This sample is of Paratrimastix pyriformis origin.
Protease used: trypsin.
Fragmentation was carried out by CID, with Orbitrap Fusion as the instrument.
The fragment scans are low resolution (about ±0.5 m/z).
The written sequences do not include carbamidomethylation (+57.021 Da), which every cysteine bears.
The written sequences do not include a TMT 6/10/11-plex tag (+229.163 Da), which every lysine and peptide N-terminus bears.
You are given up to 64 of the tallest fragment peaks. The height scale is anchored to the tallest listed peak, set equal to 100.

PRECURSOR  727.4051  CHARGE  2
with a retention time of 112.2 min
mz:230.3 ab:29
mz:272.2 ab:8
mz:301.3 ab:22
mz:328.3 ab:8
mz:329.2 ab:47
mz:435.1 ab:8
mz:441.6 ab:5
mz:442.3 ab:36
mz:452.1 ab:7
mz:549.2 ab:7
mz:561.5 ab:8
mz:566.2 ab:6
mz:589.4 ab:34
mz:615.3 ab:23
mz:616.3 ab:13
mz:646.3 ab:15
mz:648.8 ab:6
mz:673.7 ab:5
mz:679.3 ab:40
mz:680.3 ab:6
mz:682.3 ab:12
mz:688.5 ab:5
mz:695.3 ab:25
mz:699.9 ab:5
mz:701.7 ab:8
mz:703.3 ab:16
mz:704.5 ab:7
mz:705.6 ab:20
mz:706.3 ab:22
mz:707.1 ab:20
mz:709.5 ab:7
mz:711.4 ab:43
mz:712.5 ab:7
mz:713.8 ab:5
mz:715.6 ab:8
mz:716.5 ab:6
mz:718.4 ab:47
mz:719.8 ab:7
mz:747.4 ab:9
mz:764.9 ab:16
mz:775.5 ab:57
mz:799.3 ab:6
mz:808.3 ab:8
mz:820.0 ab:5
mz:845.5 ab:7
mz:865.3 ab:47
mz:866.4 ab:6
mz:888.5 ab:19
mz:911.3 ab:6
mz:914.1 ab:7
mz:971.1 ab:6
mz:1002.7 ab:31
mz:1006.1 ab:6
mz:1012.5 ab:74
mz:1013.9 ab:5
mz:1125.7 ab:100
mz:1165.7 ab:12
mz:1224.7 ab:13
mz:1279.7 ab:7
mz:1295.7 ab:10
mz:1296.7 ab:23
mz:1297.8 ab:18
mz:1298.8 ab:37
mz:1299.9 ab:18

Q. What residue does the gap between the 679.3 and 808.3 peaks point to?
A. For a gap of 129.0, the match is glutamate (E), with residue mass 129.0.

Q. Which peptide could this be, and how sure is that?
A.
* VLFGEINYGGR (confidence 99%)

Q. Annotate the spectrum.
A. 1125.7 -> y10, 1012.5 -> y9, 775.5 -> b5, 718.4 -> prec-H2O 2+, 329.2 -> b1, 865.3 -> y8, 679.3 -> y6, 442.3 -> b2, 589.4 -> b3, 1002.7 -> b7, 301.3 -> a1, 888.5 -> b6, 646.3 -> b4, 1165.7 -> b8, 435.1 -> y4-NH3, 808.3 -> y7, 272.2 -> y3-NH3, 561.5 -> a3, 549.2 -> y5-NH3, 1279.7 -> b10, 452.1 -> y4, 566.2 -> y5, 866.4 -> y8 iso1, 680.3 -> y6 iso1

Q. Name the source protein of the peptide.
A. Dynein heavy chain 1 (PAPYR_1981, A0ABQ8UXC6), residues 4060 to 4070.

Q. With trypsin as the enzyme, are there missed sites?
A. Missed sites: 0.

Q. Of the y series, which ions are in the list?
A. y4, y5, y6, y7, y8, y9 and y10.